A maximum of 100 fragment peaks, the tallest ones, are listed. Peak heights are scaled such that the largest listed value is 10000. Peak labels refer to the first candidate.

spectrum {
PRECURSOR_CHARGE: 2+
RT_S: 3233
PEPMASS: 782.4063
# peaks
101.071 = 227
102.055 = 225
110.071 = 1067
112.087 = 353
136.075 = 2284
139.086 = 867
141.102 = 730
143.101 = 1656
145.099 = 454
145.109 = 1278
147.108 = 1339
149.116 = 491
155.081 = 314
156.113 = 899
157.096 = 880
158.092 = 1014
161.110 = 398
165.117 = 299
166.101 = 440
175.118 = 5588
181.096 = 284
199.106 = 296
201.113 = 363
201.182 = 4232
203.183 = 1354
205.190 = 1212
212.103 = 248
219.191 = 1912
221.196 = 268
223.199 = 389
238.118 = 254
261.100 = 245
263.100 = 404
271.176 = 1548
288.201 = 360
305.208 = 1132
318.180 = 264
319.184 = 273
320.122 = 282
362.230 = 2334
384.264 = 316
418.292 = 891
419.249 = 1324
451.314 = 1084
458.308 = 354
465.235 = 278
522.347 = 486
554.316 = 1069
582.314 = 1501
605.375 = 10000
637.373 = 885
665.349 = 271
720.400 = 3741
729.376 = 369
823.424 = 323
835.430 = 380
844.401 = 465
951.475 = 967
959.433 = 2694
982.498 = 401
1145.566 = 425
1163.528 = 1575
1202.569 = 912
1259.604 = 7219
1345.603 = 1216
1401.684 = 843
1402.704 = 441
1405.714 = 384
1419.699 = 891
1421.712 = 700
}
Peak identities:
R-NH3 immonium: 112.087
Y immonium: 136.075
y1-NH3: 158.092
y1: 175.118
int(FD): 263.100
y2-NH3: 271.176
y2: 288.201
tag ion: 305.208
int(FGI): 318.180
int(DFG): 320.122
b1: 362.230
y3-NH3: 384.264
b2: 419.249
y4: 458.308
a3: 554.316
b3: 582.314
y5: 605.375
y6: 720.400
b4: 729.376
y7: 835.430
b5: 844.401
b6: 959.433
y8: 982.498
y9: 1145.566
b8: 1163.528
y10: 1202.569
Putative peptide: [iTRAQ8plex]-GGYFDDFGIIR
Est. probability: 0.99
Theoretical neutral mass: 1562.8036 Da
Mass error: -3.5 ppm
Matched intensity: 51%
Cleavages seen: 10 of 10
From protein: Glucose-6-phosphate 1-dehydrogenase (G6PD, A0A140ZY63)
Location: 256-266
Taxon: Ctenopharyngodon idella
Observed mass: 1562.798 Da
Order not fixed by the main ion series: none

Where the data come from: For digestion, trypsin was used. Instrument = Q Exactive.